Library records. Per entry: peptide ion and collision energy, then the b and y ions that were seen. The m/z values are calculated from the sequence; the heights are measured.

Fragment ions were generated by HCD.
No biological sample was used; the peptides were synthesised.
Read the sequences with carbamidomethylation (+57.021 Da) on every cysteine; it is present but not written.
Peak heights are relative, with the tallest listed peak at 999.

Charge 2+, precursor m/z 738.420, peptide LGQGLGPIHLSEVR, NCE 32
171.11[80] (b2)
175.12[170] (y1)
274.19[410] (y2)
299.17[120] (b3)
356.19[220] (b4)
403.23[60] (y3)
469.28[50] (b5)
475.77[100] (y8²⁺)
490.26[260] (y4)
504.29[310] (y9²⁺)
526.30[30] (b6)
560.83[120] (y10²⁺)
589.34[270] (y11²⁺)
603.35[270] (y5)
623.35[10] (b7)
653.37[90] (y12²⁺)
681.88[280] (y13²⁺)
736.44[20] (b8)
740.40[450] (y6)
853.49[70] (y7)
873.49[90] (b9)
950.54[549] (y8)
986.58[60] (b10)
1007.56[999] (y9)
1073.61[20] (b11)
1120.65[120] (y10)
1177.67[280] (y11)
1202.65[70] (b12)
1301.72[30] (b13)
1362.75[20] (y13)

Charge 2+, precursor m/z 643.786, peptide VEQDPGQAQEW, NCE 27
205.10[923] (y1)
229.12[380] (b2)
334.14[358] (y2)
357.18[228] (b3)
462.20[130] (y3)
472.20[608] (b4)
533.24[195] (y4)
569.26[76] (b5)
626.28[163] (b6)
661.29[33] (y5)
718.32[43] (y6)
754.34[771] (b7)
815.37[999] (y7)
825.37[489] (b8)
930.40[98] (y8)
953.43[413] (b9)
1058.45[11] (y9)
1082.47[445] (b10)

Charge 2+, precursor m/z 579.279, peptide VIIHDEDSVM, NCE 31
150.06[999] (y1)
213.16[50] (b2)
249.13[110] (y2)
411.70[30] (b7²⁺)
455.22[70] (b8²⁺)
463.30[90] (b4)
578.33[80] (b5)
707.37[70] (b6)
822.40[170] (b7)
909.43[559] (b8)
945.40[20] (y8)
1008.50[90] (b9)

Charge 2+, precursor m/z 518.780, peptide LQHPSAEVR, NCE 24
242.15[159] (b2)
274.19[159] (y2)
329.68[23] (y6²⁺)
379.21[545] (b3)
398.21[999] (y7²⁺)
462.24[45] (y8²⁺)
561.30[45] (y5)
658.35[863] (y6)
763.37[91] (b7)
795.41[386] (y7)

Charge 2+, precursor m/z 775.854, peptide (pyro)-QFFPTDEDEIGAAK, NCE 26
147.11[30] (y1)
218.15[40] (y2)
289.19[20] (y3)
346.21[70] (y4)
406.18[20] (b3)
459.29[30] (y5)
573.27[999] (y11²⁺)
588.34[20] (y6)
646.80[120] (y12²⁺)
703.36[50] (y7)
832.40[60] (y8)
947.43[130] (y9)
1048.48[110] (y10)
1145.53[210] (y11)